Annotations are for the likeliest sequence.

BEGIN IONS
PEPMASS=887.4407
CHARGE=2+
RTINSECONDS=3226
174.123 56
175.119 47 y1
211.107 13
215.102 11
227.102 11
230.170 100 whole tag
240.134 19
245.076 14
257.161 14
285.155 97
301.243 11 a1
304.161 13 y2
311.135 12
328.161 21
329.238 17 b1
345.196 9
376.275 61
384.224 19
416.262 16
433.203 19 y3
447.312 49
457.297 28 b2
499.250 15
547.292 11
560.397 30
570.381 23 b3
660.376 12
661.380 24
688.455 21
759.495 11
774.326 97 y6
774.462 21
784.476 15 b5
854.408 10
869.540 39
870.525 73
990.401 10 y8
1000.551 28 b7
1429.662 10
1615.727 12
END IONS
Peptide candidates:
1. [TMT6plex]-VQIVDTDPEDEER | near certain, 99%
Intensity explained: 36%
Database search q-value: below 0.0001
Species: Drosophila melanogaster
Measured neutral mass: 1772.867 Da
Residues whose order the peaks leave open: V4-D5, T6-D7, P8-D10

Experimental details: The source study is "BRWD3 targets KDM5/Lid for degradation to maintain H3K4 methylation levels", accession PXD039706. The sample comes from Drosophila melanogaster. Experimental condition: material: embryos; time: 18-24 h after egg laying; extract: anti-HA immunoprecipitation; mixed conditions: BRWD3-HA IP and Oregon-R control IP, 3 replicates each. Digestion protease: trypsin. The fragmentation method was HCD, and the measurements were made on Orbitrap Fusion.